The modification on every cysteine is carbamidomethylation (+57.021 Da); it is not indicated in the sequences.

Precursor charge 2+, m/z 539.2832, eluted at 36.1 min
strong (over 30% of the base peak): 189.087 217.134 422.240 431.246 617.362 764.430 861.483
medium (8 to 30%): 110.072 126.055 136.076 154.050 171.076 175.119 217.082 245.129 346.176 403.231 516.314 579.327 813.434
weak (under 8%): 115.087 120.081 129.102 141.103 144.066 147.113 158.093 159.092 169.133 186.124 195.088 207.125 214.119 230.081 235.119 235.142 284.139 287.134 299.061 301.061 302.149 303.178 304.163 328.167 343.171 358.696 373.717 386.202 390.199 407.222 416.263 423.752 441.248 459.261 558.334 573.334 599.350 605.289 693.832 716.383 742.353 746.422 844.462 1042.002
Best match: SEPFTLVER (confidence 0.99)
PTMs: none | Chemical formula: C48H76N12O16 | Monoisotopic mass: 1076.5502 Da | Error: +1.5 ppm | Matched intensity: 76% | Source protein: Cytosolic non-specific dipeptidase (CNDP2, Q96KP4) | Protein positions: 113-121 | Order not fixed by the main ion series: S1-E2
Ion assignments: 175.12 = y1; 304.16 = y2; 403.23 = y3; 516.31 = y4; 617.36 = y5; 764.43 = y6; 861.48 = y7; 431.25 = y7++; 217.08 = b2; 158.09 = y1-NH3; 287.13 = y2-NH3; 386.20 = y3-NH3; 599.35 = y5-H2O; 746.42 = y6-H2O; 373.72 = y6-H2O++; 844.46 = y7-NH3; 422.24 = y7-H2O++; 189.09 = a2; 217.13 = internal PF-CO; 245.13 = internal PF; 328.17 = internal PFT-H2O; 346.18 = internal PFT; 459.26 = internal PFTL; 120.08 = imm F

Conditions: The specimen is from Homo sapiens. Fragmented using HCD.